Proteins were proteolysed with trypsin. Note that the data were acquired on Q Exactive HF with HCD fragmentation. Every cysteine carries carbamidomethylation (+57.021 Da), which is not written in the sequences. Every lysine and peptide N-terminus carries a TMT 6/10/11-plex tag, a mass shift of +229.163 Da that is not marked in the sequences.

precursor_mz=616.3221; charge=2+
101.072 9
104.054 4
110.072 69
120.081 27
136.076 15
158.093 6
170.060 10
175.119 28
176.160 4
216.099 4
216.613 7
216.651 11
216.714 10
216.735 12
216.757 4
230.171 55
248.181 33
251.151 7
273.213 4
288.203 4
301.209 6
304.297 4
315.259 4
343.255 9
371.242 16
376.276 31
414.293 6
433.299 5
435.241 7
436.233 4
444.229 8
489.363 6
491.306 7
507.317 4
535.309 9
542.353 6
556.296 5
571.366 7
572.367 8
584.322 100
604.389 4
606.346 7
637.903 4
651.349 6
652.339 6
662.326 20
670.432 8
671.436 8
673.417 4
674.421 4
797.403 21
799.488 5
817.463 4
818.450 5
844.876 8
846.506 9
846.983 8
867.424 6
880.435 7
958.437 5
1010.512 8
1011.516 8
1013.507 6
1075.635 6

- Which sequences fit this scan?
  AAYFDM(ox)IR
P(correct): 0.99

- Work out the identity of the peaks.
  584.322 prec-64^2, 230.171 tag ion, 175.119 y1, 120.081 Imm-F, 797.403 b5, 371.242 y3-64, 136.076 Imm-Y, 535.309 b3, 435.241 y3, 301.209 b1, 158.093 y1-17, 507.317 a3, 273.213 a1, 104.054 Imm-M, 288.203 y2